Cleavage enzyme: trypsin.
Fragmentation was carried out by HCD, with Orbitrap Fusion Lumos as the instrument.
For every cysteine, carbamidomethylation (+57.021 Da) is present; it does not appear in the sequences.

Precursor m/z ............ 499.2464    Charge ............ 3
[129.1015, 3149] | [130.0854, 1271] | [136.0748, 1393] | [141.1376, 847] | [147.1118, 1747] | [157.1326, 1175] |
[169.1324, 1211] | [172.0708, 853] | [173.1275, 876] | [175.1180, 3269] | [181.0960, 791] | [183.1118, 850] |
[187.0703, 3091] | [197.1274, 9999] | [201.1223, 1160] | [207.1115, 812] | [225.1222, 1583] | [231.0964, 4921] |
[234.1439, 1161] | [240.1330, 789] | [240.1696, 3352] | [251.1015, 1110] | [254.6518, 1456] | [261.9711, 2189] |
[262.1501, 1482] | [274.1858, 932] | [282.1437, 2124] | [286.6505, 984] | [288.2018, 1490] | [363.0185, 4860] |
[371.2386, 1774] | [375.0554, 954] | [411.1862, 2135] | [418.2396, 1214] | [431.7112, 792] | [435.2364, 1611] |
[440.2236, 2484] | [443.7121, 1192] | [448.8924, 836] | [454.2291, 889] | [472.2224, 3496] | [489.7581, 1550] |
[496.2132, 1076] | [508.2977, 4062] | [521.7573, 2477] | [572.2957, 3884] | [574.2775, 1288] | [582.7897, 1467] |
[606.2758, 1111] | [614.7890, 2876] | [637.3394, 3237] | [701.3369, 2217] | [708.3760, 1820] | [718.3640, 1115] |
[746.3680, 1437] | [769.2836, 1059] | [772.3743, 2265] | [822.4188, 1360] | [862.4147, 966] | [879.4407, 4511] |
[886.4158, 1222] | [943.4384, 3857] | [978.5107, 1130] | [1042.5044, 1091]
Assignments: 175.1180 -> y1, 288.2018 -> y2, 435.2364 -> y3, 572.2957 -> y4, 286.6505 -> y4 2+, 701.3369 -> y5, 772.3743 -> y6, 886.4158 -> y7, 443.7121 -> y7 2+, 943.4384 -> y8, 472.2224 -> y8 2+, 1042.5044 -> y9, 521.7573 -> y9 2+, 614.7890 -> y11 2+, 454.2291 -> b5, 371.2386 -> y3-CH4SO, 508.2977 -> y4-CH4SO, 254.6518 -> y4-CH4SO 2+, 637.3394 -> y5-CH4SO, 708.3760 -> y6-CH4SO, 822.4188 -> y7-CH4SO, 879.4407 -> y8-CH4SO, 440.2236 -> y8-CH4SO 2+, 978.5107 -> y9-CH4SO, 489.7581 -> y9-CH4SO 2+, 582.7897 -> y11-CH4SO 2+, 606.2758 -> y11-NH3 2+, 240.1696 -> a3
Top hit: AT(-h2o)LGEVGNAEHM(ox)LR
Probability: 0.85
Runners-up: another sequence or form - 0.15
Chemical formula: C62H102N20O21S | Calculated monoisotopic mass: 1494.7249 Da | Explained intensity: 50% | Bond coverage: 10 of 13 | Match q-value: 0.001 | Measured neutral mass: 1494.717 Da | Order not shown by the fragments: A1-L3, G4-E5